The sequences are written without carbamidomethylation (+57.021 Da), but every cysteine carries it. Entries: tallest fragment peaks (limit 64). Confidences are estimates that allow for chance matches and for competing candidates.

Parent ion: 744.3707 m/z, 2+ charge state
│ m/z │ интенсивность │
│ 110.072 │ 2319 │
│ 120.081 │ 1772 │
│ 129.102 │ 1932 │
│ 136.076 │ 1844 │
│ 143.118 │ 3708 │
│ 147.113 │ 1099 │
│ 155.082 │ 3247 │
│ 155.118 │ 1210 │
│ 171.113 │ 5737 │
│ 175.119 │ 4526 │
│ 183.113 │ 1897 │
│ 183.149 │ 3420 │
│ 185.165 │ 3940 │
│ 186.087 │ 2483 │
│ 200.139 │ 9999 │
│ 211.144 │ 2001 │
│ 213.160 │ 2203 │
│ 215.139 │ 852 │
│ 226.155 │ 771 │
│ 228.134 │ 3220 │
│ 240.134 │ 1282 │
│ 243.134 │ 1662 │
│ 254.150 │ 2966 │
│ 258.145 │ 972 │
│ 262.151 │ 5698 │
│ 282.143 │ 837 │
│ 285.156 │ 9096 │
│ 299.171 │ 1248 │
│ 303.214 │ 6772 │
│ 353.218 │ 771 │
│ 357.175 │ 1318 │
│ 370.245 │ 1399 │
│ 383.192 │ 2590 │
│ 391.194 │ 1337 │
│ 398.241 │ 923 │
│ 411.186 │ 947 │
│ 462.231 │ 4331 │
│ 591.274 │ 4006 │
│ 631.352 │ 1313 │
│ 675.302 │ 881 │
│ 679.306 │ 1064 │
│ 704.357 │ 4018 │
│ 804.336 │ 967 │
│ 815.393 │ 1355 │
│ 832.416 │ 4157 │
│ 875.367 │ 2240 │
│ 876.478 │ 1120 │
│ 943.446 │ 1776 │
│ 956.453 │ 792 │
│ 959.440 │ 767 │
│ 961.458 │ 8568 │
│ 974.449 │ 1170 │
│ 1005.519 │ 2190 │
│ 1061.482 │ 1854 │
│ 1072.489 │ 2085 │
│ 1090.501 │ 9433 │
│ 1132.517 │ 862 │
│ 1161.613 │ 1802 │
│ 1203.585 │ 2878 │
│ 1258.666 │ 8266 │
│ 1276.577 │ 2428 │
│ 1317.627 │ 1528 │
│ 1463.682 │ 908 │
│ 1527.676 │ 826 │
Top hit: VANLEEQLEAESR
Confidence: near certain
Intensity explained: 57%; Bonds covered: 11 of 12; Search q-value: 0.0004
Fragment ions:
y1: 175.119
y2: 262.151
y3: 391.194
y4: 462.231
y5: 591.274
y6: 704.357
y7: 832.416
y8: 961.458
y9: 1090.501
y10: 1203.585
y11: 1317.627
b2: 171.113
b3: 285.156
b4: 398.241
y7-NH3: 815.393
y8-H2O: 943.446
y9-H2O: 1072.489
a2: 143.118
a4: 370.245
internal AN: 186.087
internal NL-CO: 200.139
internal LE-CO: 215.139
internal NL: 228.134
internal LE: 243.134
internal ANL: 299.171
internal NLE: 357.175

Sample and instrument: Species in the dataset: Spodoptera frugiperda and Trichoplusia ni. Sample conditions: strain: Sf21; material: cells; extract: tryptic peptides, high pH reversed-phase prefractionated; method: MaxQuant Andromeda peak list, HCD FTMS. Enzymatic digestion was performed using trypsin. Fragments with a clear isotope pattern were recalculated as singly charged ions.